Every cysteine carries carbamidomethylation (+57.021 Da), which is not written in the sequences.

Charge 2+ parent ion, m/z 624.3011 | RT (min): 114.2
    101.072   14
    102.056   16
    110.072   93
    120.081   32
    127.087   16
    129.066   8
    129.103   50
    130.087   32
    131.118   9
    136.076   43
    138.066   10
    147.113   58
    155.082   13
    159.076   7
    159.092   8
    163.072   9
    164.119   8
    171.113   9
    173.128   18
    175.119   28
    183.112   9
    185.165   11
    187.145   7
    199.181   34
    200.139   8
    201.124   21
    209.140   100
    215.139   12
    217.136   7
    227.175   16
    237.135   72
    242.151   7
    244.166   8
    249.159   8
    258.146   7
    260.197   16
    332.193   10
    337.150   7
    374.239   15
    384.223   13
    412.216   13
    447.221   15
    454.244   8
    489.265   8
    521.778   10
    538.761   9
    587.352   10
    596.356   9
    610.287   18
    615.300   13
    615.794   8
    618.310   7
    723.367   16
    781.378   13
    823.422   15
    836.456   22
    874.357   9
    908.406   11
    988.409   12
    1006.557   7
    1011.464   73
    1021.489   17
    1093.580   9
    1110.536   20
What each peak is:
mz,ion
102.056,immonium E
110.072,immonium H
129.103,y1-18
130.087,y1-17
136.076,immonium Y
147.113,y1
173.128,int. VT-28
183.112,int. VT-18
201.124,int. VT
209.140,a2
237.135,b2
260.197,y2
374.239,y3
489.265,y4
615.300,parent-18^2
615.794,parent-17^2
618.310,y5
781.378,y6
874.357,b7
988.409,b8
1011.464,y8
1110.536,y9
Top candidate: HVTEYEDNLK (prob. 99%)
Modifications: none | Chemical formula: C54H82N14O20 | Precursor error: +3.7 ppm | Matched intensity: 58% | Bond coverage: 8 of 9 | Taxon: Homo sapiens

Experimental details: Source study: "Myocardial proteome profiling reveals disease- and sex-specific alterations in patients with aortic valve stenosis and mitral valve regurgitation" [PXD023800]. The origin of the sample is Homo sapiens. Sample conditions: run type: pooled QC; method: Q Exactive HF-X, label-free data-dependent acquisition, unfractionated. Proteins were cut into peptides with trypsin. Method used for fragmentation: HCD.